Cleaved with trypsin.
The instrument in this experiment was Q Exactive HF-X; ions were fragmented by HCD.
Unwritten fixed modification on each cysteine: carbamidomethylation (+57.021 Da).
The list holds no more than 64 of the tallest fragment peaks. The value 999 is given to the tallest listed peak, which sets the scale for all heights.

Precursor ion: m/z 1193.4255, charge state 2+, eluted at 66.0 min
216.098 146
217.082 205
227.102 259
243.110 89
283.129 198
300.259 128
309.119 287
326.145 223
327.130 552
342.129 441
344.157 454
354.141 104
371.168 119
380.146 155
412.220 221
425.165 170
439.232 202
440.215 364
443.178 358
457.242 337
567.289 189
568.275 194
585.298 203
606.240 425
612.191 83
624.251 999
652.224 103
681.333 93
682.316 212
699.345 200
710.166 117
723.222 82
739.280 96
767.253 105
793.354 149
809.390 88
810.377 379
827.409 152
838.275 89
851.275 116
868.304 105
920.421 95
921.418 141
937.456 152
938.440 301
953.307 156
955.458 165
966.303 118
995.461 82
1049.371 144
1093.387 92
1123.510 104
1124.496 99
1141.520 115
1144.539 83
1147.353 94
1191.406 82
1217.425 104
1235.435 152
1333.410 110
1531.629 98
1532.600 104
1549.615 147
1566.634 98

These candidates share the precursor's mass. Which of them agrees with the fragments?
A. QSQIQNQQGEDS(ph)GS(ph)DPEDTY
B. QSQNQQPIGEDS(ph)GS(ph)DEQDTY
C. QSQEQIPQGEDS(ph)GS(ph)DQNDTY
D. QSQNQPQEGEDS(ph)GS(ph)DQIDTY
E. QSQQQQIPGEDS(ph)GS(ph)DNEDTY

QSQIQNQQGEDS(ph)GS(ph)DPEDTY, labeled A. In terms of matched b and y ions, the counts are 11 for A, 3 for B, 3 for C, 3 for D and 3 for E.

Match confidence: 0.99
Peak assignments: 216.098 -> b2, 217.082 -> int(DT), 227.102 -> int(PE), 243.110 -> int(QN), 283.129 -> y2, 326.145 -> b3-H2O, 327.130 -> b3-NH3, 342.129 -> int(DPE), 344.157 -> b3, 371.168 -> int(QNQ), 380.146 -> y3-H2O, 439.232 -> b4-H2O, 440.215 -> b4-NH3, 443.178 -> int(PEDT), 457.242 -> b4, 567.289 -> b5-H2O, 568.275 -> b5-NH3, 585.298 -> b5, 606.240 -> y5-H2O, 624.251 -> y5, 681.333 -> b6-H2O, 682.316 -> b6-NH3, 699.345 -> b6, 739.280 -> y6, 809.390 -> b7-H2O, 810.377 -> b7-NH3, 827.409 -> b7, 937.456 -> b8-H2O, 938.440 -> b8-NH3, 955.458 -> b8, 995.461 -> b9-NH3, 1123.510 -> b10-H2O, 1124.496 -> b10-NH3, 1141.520 -> b10, 1147.353 -> y10-H3PO4, 1333.410 -> y12-H3PO4